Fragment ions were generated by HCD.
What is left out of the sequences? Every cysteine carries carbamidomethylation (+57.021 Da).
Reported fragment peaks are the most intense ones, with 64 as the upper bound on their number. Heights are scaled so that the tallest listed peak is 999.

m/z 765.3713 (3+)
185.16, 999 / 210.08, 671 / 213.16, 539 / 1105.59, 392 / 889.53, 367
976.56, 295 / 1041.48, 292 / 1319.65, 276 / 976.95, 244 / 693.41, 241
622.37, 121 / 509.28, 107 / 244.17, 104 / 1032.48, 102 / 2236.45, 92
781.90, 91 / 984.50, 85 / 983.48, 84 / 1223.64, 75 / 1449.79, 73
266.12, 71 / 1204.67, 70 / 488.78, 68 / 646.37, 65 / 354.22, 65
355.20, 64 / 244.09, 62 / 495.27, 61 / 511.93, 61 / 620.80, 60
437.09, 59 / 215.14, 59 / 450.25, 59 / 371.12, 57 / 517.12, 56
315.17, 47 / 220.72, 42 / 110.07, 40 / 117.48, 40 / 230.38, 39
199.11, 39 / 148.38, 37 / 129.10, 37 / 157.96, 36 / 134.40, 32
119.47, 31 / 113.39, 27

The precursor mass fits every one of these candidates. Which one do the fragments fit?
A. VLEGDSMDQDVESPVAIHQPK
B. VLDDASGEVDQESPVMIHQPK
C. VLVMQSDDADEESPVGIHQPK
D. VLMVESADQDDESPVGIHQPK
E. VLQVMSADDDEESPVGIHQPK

(A)

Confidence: 99%
Labelled peaks: 110.07: imm. H; 129.10: y1-H2O; 185.16: a2; 213.16: b2; 244.09: internal DQ; 244.17: y2; 266.12: internal HQ; 354.22: y3-H2O; 355.20: y3-NH3; 450.25: internal AIHQ; 488.78: y9++; 509.28: y4; 622.37: y5; 646.37: internal PVAIHQ; 693.41: y6; 781.90: y14++; 889.53: y8; 976.56: y9; 976.95: y18++; 1032.48: y19-H2O++; 1041.48: y19++; 1105.59: y10; 1204.67: y11